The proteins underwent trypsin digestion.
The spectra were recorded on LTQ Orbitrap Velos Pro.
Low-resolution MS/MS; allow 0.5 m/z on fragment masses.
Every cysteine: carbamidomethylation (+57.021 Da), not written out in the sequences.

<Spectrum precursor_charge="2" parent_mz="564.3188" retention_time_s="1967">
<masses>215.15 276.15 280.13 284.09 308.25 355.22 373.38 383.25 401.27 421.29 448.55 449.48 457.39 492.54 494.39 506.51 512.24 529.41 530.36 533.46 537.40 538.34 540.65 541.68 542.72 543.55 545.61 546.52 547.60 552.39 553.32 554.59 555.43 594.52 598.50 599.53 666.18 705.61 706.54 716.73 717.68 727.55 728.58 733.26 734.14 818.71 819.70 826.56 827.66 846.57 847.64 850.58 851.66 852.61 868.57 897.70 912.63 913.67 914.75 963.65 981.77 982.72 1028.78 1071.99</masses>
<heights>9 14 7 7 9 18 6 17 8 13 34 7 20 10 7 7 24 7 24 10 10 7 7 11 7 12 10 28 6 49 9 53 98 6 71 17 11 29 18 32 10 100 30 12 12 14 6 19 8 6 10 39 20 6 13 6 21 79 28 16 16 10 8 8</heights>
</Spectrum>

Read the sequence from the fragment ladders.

Precursor neutral mass is 1126.623 Da (m/z 564.3188, charge state 2+).

Here is the y series, read from the C-terminus and starting from water plus a proton (19.018):
y(n) 373.38: +354.36 = an unassigned stretch
y(n) 598.50: +225.12 = possibly K/Q + P
y(n) 727.55: +129.05 = E
y(n) 826.56: +99.01 = V
y(n) 913.67: +87.11 = S
y(n) 1028.78: +115.11 = D
Gap from the last y ion to MH+: 98.85 = V

Series: b; read from: N-terminus; start: a proton (1.007):
b2 215.15: +214.14 = possibly D + V, or L/I + T
b(n) 401.27: +186.12 = possibly W, or A + D, or E + G, or S + V
b(n) 530.36: +129.09 = E
b(n) 868.57: +338.21 = an unassigned stretch
b(n) 981.77: +113.20 = L/I
Remaining mass between the last b ion and MH+ - H2O: 127.85 = K/Q

Across the two ladders, b 868.57 to the complement of y 373.38: 113.31 = L/I

Sequence with mass gaps: VDSVE[225.12 Da]LL(K/Q). L stands for leucine or isoleucine, which have the same mass.

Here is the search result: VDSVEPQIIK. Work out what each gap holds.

225.12 = PQ (calculated 225.111)
Total: 1126.623 Da calculated, 1126.623 Da from the precursor.

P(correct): 0.99
Interpreted peaks: b2 = 215.15; b3-H2O = 284.09; y3 = 373.38; b4-H2O = 383.25; b4 = 401.27; y8-H2O^2 = 448.55; y8^2 = 457.39; b5-H2O = 512.24; b5 = 530.36; prec-H2O^2 = 555.43; y5 = 598.50; y5 iso1 = 599.53; y6 = 727.55; y6 iso1 = 728.58; y7 = 826.56; y7 iso1 = 827.66; b8-H2O = 850.58; b8-H2O iso1 = 851.66; b8 = 868.57; y8 = 913.67; y8 iso1 = 914.75; b9-H2O = 963.65; b9 = 981.77; b9 iso1 = 982.72; y9 = 1028.78